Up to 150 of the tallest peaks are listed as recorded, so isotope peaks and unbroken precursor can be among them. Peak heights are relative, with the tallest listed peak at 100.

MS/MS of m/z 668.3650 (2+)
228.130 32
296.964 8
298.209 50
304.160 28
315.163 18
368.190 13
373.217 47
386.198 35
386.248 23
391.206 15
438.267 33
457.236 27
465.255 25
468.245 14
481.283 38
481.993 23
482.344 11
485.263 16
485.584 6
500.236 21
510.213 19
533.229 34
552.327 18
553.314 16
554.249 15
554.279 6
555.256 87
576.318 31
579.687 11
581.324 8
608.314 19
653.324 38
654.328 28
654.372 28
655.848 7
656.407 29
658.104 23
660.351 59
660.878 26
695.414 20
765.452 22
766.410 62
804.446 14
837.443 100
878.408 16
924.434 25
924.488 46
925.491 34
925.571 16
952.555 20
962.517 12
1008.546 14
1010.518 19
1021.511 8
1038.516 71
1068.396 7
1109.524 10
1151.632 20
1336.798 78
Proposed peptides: {"AIINSALVSYER": "99%"}
PTMs: none; Molecular formula: C59H98N16O19; Share of listed intensity explained: 35%; Bonds covered: 7 of 11; From protein: Flagellar motor switch protein FliM (fliM, B8GXB5); Location: 78-89; Precursor neutral mass: 1334.715 Da
Matched peaks: 298.209 -> b3; 304.160 -> y2; 315.163 -> int. INS; 481.283 -> b5-H2O; 554.249 -> y4; 653.324 -> y5; 654.328 -> y5 isotope; 765.452 -> b8-NH3; 766.410 -> y6; 837.443 -> y7; 924.488 -> y8; 925.491 -> y8 isotope; 1021.511 -> y9-NH3; 1038.516 -> y9

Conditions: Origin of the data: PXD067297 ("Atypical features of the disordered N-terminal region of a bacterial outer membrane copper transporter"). Derived from Caulobacter vibrioides NA1000. Recorded for this sample: strain: NA1000; medium: PYE. Digest: trypsin. The mass spectrometer used for acquisition was timsTOF Pro.